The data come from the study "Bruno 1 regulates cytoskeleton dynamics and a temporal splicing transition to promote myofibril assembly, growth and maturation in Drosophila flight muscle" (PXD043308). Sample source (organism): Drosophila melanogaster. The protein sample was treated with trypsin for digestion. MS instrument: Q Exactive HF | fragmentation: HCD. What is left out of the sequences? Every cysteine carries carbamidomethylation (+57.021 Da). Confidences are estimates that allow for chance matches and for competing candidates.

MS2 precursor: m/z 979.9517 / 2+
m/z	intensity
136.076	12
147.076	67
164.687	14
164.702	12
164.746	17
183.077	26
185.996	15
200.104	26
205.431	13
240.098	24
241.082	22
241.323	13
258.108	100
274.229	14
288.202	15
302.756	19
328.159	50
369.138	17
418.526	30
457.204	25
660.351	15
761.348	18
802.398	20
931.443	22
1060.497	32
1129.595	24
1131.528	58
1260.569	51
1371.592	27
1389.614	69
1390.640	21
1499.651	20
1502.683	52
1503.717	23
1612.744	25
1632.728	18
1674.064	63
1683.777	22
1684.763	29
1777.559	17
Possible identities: {"AQQELEEAEERADLAEQ": "99%"}
PTMs: none
Elemental formula: C79H127N23O35
Calculated mass: 1957.8865 Da
Error: +1.2 ppm
Explained intensity: 60%
Bond coverage: 13 of 16
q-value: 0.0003
Measured neutral mass: 1957.889 Da
Termini: one end was not made by the enzyme
Order taken from the database: A1-Q2, R11-D13
Peak annotations: 147.076 y_1, 802.398 y_7, 931.443 y_8, 1060.497 y_9, 1131.528 y_10, 1260.569 y_11, 1389.614 y_12, 1502.683 y_13, 200.104 b_2, 328.159 b_3, 457.204 b_4, 1499.651 b_13, 1612.744 b_14, 1683.777 b_15, 258.108 y_2-H2O, 1371.592 y_12-H2O, 183.077 b_2-NH3